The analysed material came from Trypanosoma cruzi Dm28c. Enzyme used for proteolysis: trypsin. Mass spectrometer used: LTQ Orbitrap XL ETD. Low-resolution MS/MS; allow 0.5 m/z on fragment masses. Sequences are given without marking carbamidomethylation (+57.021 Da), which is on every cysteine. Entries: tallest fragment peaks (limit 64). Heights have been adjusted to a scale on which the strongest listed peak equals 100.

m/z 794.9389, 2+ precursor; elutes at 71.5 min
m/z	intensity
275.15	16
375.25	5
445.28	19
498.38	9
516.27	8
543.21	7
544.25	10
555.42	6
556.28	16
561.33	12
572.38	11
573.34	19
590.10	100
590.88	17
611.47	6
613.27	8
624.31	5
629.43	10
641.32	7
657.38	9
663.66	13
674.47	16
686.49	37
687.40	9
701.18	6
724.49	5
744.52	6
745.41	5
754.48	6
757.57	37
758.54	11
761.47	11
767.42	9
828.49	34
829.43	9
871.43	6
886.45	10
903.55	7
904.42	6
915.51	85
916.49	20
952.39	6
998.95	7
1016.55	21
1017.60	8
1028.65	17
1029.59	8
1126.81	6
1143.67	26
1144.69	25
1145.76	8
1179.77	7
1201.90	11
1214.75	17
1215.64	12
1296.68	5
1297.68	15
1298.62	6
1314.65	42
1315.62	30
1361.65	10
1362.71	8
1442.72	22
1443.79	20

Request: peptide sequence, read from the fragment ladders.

Precursor m/z 794.9389, charge 2+, neutral mass 1587.863 Da.

y ions, from the C-terminus, starting at water plus a proton (19.018):
y2 275.15: +256.13 = perhaps K/Q + K/Q
y4 445.28: +170.13 = a mass that would fit A + V, or G + L/I
y5 573.34: +128.06 = K/Q
y6 686.49: +113.15 = L/I
y7 757.57: +71.08 = A
y8 828.49: +70.92 = A
y9 915.51: +87.02 = S
y10 1028.65: +113.14 = L/I
y11 1143.67: +115.02 = D
y12 1214.75: +71.08 = A
y13 1361.65: +146.90 = F
Taking the last y ion from MH+ leaves 227.22 = a mass that would fit A + R, or K/Q + V, or L/I + N

The b ladder begins at 1.007 (a proton) and is read from the N-terminus:
b 375.25: +374.24 = unidentified residues
b 561.33: +186.08 = a mass that would fit W, or A + D, or E + G, or S + V
b 674.47: +113.14 = L/I
b 761.47: +87.00 = S
b 903.55: +142.08 = perhaps A + A
b 1016.55: +113.00 = L/I
b 1314.65: +298.10 = unidentified residues
b 1442.72: +128.07 = K/Q
Remainder from the last b ion to MH+ minus water: 128.14 = K/Q

Reading, N- to C-terminus: [227.22]FADLSAAL(K/Q)[170.13](K/Q)(K/Q) (unresolved stretches are given as masses). Each L may be isoleucine.

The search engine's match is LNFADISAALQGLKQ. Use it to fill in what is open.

Gap 227.22 -> LN (227.127)
Gap 170.13 -> GL (170.106)
Calculated mass 1587.862 Da; observed 1587.863 Da.

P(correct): 99%
Fragment annotation: 275.15 is y2 | 445.28 is y4 | 573.34 is y5 | 686.49 is y6 | 757.57 is y7 | 828.49 is y8 | 915.51 is y9 | 1028.65 is y10 | 1143.67 is y11 | 572.38 is y11 2+ | 1214.75 is y12 | 1361.65 is y13 | 375.25 is b3 | 561.33 is b5 | 674.47 is b6 | 761.47 is b7 | 903.55 is b9 | 1016.55 is b10 | 1314.65 is b13 | 1442.72 is b14 | 555.42 is y5-H2O | 556.28 is y5-NH3 | 543.21 is b5-H2O | 544.25 is b5-NH3 | 657.38 is b6-NH3 | 744.52 is b7-NH3 | 886.45 is b9-NH3 | 1296.68 is b13-H2O | 1297.68 is b13-NH3 | 687.40 is y6 M+1 | 758.54 is y7 M+1 | 829.43 is y8 M+1 | 916.49 is y9 M+1 | 1017.60 is b10 M+1 | 1029.59 is y10 M+1 | 1215.64 is y12 M+1 | 1298.62 is b13-NH3 M+1 | 1315.62 is b13 M+1 | 1362.71 is y13 M+1 | 1443.79 is b14 M+1